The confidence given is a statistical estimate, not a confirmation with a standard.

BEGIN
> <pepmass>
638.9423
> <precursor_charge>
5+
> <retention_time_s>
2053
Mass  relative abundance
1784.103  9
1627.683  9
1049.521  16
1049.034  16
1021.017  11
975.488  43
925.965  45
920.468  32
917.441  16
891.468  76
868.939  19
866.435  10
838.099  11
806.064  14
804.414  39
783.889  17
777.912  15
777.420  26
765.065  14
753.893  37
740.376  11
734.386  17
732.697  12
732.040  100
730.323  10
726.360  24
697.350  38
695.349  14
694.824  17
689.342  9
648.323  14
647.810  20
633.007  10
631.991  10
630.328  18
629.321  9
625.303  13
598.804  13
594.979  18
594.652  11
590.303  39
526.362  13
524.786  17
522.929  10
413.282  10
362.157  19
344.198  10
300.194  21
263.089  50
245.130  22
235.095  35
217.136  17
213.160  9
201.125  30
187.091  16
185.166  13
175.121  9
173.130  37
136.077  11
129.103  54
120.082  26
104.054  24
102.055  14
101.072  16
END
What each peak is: 101.072 -> immonium Q; 102.055 -> immonium E; 104.054 -> immonium M; 120.082 -> immonium F; 173.130 -> a2; 175.121 -> y1; 201.125 -> b2; 300.194 -> b3; 413.282 -> b4; 526.362 -> b5; 594.652 -> y14 3+; 625.303 -> internal-PGPPFE; 777.420 -> y12 2+; 891.468 -> y14 2+; 1021.017 -> y16 2+
Peptide: TVVILPGPPFEMQPMFENHVRPELEKR
Estimated confidence: probable
Modifications: none
Elemental formula: C145H228N38O39S2
Precursor error: +8.9 ppm
Explained intensity: 24%
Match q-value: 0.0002
Source protein: Putative competence-damage inducible protein (cinA, A0A8S0XCI5)
Organism: Acididesulfobacillus acetoxydans
Order taken from the database: T1-V2, P6-E11, M12-Q13, P14-M15, F16-K26

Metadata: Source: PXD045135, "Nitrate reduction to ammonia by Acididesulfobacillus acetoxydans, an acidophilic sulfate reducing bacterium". Organism: Acididesulfobacillus acetoxydans. Proteolytic enzyme: trypsin. Note that the data were acquired on Orbitrap Exploris 480 with HCD fragmentation.